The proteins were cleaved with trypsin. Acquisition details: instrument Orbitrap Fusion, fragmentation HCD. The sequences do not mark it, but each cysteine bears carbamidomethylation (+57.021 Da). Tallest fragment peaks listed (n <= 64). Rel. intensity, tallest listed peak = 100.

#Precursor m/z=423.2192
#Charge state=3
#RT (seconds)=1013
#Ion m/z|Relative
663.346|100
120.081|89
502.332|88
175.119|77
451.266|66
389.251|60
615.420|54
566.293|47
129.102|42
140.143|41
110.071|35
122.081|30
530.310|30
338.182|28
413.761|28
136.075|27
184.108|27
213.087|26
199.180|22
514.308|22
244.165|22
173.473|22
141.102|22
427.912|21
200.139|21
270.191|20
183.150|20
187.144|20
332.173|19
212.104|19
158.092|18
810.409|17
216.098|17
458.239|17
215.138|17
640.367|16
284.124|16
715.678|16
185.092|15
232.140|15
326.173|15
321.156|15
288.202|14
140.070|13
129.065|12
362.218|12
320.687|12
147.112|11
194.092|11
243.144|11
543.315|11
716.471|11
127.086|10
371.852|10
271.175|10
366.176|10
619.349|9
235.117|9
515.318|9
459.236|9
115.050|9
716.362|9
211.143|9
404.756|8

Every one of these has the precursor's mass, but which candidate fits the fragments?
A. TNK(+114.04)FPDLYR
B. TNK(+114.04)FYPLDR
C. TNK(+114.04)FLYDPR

A
Count the b and y ions that match: 9 for A, 6 for B and 6 for C.

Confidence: 99%
Fragment annotation: 175.119 y1 | 338.182 y2 | 451.266 y3 | 566.293 y4 | 663.346 y5 | 332.173 y5++ | 810.409 y6 | 216.098 b2 | 458.239 b3 | 158.092 y1-NH3 | 321.156 y2-NH3 | 326.173 int(PDL) | 120.081 imm. F | 136.075 imm. Y